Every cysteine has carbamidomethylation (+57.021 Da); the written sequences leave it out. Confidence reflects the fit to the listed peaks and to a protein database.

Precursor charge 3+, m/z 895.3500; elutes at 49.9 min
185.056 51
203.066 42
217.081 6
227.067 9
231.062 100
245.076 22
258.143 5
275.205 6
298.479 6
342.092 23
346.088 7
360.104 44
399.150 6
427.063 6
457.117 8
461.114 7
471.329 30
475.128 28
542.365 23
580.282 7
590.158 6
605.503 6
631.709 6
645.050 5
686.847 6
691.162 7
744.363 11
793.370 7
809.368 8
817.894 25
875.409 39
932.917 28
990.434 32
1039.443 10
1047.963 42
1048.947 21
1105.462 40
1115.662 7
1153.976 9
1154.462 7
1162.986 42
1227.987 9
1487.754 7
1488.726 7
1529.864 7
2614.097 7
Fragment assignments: 275.205 [y2+ +KK], 471.329 [y4+ +PV], 542.365 [y5+ +A], 686.847 [y12++], 744.363 [y13++ +D], 817.894 [y14++ +F], 875.409 [y15++ +D], 932.917 [y16++ +D], 990.434 [y17++ +D], 1047.963 [y18++ +D], 1105.462 [y19++ +D], 1162.986 [y20++ +D], 231.062 [b2+ +DD], 360.104 [b3+ +E], 475.128 [b4+ +D], 590.158 [b5+ +D], 1039.443 [y18-NH3++], 1153.976 [y20-H2O++], 1154.462 [y20-NH3++], 342.092 [b3-H2O+], 457.117 [b4-H2O+], 203.066 [a2+], 217.081 [internal DE-CO], 227.067 [internal DE-H2O], 245.076 [internal DE], 258.143 [internal EK], 346.088 [internal DDD], 461.114 [internal DDDD]
Suggested sequence: DDEDDDDDDFDDEEAEEKAPVKK (confident)
Molecular formula: C108H158N26O54; Theoretical neutral mass: 2683.0417 Da; Mass error: -5.0 ppm; Backbone bonds with an ion: 13 of 22; Source protein: Nucleophosmin (NPM1, P06748); Position in protein: 172-194; Measured neutral mass: 2683.028 Da

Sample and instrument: The material is from Homo sapiens. Sample conditions: strain: UT-7; material: cultured cells; fraction: SCX fraction 1; method: Q Exactive, label-free. Fragmentation = HCD.